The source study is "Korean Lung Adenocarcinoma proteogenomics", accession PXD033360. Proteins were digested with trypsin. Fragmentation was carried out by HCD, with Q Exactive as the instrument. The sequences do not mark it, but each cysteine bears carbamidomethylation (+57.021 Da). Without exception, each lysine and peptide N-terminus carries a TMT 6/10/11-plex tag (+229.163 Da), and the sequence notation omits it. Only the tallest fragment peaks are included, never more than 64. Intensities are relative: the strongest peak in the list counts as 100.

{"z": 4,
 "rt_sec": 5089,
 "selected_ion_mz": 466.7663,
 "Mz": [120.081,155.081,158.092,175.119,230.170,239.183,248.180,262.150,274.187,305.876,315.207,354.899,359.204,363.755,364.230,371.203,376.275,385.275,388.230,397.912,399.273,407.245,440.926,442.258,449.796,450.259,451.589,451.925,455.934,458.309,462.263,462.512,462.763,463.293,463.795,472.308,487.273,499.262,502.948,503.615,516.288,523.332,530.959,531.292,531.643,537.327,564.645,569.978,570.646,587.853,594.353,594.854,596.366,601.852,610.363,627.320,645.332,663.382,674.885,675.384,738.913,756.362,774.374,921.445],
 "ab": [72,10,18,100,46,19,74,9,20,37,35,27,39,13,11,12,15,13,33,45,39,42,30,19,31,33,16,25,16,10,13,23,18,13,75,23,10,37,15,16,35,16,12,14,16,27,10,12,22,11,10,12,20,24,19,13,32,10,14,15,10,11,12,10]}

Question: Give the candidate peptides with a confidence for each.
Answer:
1. RKAEFEEQNVR, 0.99

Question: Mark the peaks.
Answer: [(120.08, "imm(F)"), (158.09, "y1-NH3"), (175.12, "y1"), (230.17, "intact tag"), (274.19, "y2"), (315.21, "b4^3+"), (363.76, "b2-NH3^2+"), (364.23, "b5^3+"), (371.20, "y3-NH3"), (388.23, "y3"), (399.27, "b3-NH3^2+"), (407.25, "b6^3+"), (450.26, "b7^3+"), (462.26, "p-H2O^4+"), (462.51, "p-NH3^4+"), (462.76, "p-NH3^4+ iso1"), (463.80, "b4-NH3^2+"), (472.31, "b4^2+"), (499.26, "y4-NH3"), (516.29, "y4"), (530.96, "b9^3+"), (531.29, "b9^3+ iso1"), (537.33, "b5-NH3^2+"), (601.85, "b6-NH3^2+"), (610.36, "b6^2+"), (627.32, "y5-H2O"), (645.33, "y5"), (674.89, "b7^2+"), (675.38, "b7^2+ iso1"), (738.91, "b8^2+"), (756.36, "y6-H2O"), (774.37, "y6"), (921.45, "y7")]

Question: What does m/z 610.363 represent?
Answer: You are looking at b6^2+ at m/z 610.363, which corresponds to the first 6 residues (RKAEFE), charge 2+.

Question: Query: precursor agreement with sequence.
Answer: Theoretical m/z 466.7665; mass error -0.4 ppm.

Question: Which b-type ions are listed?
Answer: b4, b5, b6, b7, b8 and b9.